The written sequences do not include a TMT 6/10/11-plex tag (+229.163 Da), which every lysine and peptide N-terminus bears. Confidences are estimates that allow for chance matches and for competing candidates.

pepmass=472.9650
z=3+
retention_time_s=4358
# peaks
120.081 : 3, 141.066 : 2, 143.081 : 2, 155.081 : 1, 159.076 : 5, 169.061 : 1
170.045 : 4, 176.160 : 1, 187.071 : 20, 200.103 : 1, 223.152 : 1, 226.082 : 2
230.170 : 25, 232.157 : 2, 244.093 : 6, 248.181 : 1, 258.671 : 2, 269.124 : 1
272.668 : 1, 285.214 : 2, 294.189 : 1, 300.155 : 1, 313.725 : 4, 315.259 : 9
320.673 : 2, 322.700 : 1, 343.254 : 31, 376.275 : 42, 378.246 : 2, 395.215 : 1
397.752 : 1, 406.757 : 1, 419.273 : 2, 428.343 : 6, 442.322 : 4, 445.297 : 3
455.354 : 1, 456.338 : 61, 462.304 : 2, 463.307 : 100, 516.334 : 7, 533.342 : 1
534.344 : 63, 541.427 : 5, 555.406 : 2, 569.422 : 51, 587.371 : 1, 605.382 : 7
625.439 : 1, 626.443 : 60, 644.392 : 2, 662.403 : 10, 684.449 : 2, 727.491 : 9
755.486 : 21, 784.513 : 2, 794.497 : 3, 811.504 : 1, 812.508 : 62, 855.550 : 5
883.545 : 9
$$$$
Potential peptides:
#1 LLLGEGAASK [firm]
Modifications: only the fixed ones
Formula: C58[13C]8H115N13[15N]2O18
Calculated mass: 1415.8754 Da
Precursor error: -1.5 ppm
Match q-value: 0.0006
Observed mass: 1415.873 Da
Residues whose order the peaks leave open: none
Peaks accounted for:
141.066 → int. AS-H2O
143.081 → int. AA
159.076 → int. AS
169.061 → int. GE-H2O
187.071 → int. GE
200.103 → int. GAA
223.152 → y2-H2O++
226.082 → int. GEG-H2O
230.170 → whole tag
232.157 → y2++
244.093 → int. GEG
258.671 → y3-H2O++
294.189 → y4-H2O++
300.155 → int. LGE
315.259 → a1
322.700 → y5-H2O++
343.254 → b1
376.275 → y1
428.343 → a2
445.297 → y2-H2O
456.338 → b2
463.307 → y2
516.334 → y3-H2O
534.344 → y3
541.427 → a3
569.422 → b3
587.371 → y4-H2O
605.382 → y4
626.443 → b4
644.392 → y5-H2O
662.403 → y5
727.491 → a5
755.486 → b5
784.513 → a6
794.497 → b6-H2O
812.508 → b6
855.550 → a7
883.545 → b7

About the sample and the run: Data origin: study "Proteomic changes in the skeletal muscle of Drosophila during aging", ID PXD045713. Source species: Drosophila melanogaster. Experimental condition: run type: fraction series; strain: w1118; material: thorax (skeletal muscle), male; mixed conditions: age 1 week and 8 weeks; fraction: 7. The protease used was trypsin. For these measurements the instrument was Orbitrap Fusion and fragmentation was done by HCD.